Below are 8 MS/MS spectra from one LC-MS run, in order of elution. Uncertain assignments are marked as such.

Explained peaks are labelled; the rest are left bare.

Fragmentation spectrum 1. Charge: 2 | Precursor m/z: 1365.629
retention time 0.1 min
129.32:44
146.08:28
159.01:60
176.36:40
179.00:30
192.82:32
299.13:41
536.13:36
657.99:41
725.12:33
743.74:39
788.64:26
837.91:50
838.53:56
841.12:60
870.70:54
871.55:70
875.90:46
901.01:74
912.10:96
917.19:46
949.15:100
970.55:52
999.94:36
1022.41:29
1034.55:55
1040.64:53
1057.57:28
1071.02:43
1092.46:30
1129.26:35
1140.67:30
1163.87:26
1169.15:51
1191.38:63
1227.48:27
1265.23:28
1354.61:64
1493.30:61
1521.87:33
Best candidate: no peptide assigned

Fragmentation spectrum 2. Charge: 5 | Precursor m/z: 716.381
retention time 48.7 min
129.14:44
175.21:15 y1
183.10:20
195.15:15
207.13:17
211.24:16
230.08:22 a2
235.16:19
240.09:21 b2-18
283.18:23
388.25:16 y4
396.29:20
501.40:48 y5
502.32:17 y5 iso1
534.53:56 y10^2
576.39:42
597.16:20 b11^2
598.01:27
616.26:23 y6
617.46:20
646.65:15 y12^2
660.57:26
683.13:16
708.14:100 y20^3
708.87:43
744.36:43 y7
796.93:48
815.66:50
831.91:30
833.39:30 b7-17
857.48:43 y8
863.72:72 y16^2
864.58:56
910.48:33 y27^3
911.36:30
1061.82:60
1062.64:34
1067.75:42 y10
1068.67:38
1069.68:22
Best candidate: QESFTKEPTSGPPAPGKLPHISSHPLLQDLAAAR
P(correct): 90%

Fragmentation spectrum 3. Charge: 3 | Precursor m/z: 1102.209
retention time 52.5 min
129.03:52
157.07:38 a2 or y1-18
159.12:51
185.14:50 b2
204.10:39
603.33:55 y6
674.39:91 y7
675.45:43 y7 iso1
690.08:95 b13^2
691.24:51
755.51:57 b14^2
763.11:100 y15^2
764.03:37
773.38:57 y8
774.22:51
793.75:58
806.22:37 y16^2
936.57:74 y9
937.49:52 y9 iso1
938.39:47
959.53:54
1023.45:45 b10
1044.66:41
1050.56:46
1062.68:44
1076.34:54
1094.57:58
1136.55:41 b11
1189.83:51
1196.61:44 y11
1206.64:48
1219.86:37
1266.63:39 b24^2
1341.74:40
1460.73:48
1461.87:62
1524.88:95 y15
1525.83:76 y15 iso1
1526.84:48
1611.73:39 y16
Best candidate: AITSAQGEHQINQMALSPSGSM[Oxidation]LYVASGNAVR
P(correct): 90%

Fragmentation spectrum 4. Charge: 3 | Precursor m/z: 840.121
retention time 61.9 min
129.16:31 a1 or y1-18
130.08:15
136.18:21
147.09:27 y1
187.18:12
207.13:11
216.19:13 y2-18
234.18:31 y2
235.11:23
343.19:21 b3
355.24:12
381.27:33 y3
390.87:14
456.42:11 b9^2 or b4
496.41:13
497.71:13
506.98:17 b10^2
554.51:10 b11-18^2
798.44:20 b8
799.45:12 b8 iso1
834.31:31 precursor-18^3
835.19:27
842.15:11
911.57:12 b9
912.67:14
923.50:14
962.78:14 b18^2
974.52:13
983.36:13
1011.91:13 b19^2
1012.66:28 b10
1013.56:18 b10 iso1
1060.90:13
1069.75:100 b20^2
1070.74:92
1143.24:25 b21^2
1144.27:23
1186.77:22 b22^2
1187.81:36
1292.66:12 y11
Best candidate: RADLAISAITITPERESVVDFSK
P(correct): 99%

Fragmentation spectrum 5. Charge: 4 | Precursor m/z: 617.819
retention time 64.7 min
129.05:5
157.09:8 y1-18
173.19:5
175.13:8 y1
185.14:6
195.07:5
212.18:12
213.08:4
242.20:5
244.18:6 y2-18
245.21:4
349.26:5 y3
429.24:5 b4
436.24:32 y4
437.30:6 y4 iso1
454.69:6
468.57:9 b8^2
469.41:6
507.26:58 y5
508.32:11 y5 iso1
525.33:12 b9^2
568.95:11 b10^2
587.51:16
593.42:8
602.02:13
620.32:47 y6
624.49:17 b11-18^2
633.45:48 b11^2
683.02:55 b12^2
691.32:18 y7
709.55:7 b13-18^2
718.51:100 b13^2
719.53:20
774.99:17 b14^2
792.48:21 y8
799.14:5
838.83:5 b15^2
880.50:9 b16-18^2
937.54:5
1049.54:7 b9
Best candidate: SGFHLEQHLSEVALQTALASSSR
P(correct): 99%

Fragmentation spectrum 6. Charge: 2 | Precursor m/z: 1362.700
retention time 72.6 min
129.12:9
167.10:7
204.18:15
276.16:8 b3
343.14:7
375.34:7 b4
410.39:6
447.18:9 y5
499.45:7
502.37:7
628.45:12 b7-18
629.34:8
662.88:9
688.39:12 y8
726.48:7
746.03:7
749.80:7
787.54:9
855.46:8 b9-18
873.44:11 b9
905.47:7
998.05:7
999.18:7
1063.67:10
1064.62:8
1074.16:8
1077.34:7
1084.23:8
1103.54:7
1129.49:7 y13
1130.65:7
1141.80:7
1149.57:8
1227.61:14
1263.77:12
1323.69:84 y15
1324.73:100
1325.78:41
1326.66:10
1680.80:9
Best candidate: FGAVATVNLATGEGLPPPGASEGALGAGSR
P(correct): 60%

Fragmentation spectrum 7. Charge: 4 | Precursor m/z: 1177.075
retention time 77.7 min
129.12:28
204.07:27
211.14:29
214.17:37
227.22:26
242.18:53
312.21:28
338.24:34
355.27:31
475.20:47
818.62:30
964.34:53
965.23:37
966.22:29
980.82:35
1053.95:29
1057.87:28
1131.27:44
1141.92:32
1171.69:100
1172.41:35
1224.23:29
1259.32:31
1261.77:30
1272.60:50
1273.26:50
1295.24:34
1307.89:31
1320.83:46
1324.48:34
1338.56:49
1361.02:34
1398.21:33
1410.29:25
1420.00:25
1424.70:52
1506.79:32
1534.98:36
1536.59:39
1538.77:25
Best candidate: none found

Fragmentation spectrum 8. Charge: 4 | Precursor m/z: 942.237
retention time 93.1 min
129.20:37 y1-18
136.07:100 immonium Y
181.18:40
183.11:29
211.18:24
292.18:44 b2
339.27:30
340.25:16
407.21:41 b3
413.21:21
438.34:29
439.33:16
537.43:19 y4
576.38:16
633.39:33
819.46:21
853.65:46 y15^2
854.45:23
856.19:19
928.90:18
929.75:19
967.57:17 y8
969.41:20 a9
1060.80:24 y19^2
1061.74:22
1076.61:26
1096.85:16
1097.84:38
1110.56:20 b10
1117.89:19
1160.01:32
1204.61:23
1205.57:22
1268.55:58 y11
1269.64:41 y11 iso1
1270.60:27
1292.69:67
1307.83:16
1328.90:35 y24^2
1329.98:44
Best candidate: YQDAPGVEHIPVVQIDLSVPLKVPGM[Oxidation]PMSDQYVK
P(correct): 80%
Close rivals: YQDAPGVEHIPVVQIDLSVPLKVPGMPM[Oxidation]SDQYVK, 10%
Same sequence; the site is what is uncertain.

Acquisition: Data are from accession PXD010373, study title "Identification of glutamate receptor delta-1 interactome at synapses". This one is from Mus musculus. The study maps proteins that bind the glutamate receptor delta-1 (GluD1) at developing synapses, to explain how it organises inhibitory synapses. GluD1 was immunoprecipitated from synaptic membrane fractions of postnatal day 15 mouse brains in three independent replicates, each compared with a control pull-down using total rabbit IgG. Recorded for this sample: strain: Swiss; material: brain synaptic membrane fraction; time: postnatal day 15; extract: immunoprecipitation, on-bead tryptic digest. Digested with trypsin. Instrument and fragmentation method: Orbitrap Fusion Lumos, HCD. Fragment m/z values are accurate only to about 0.5.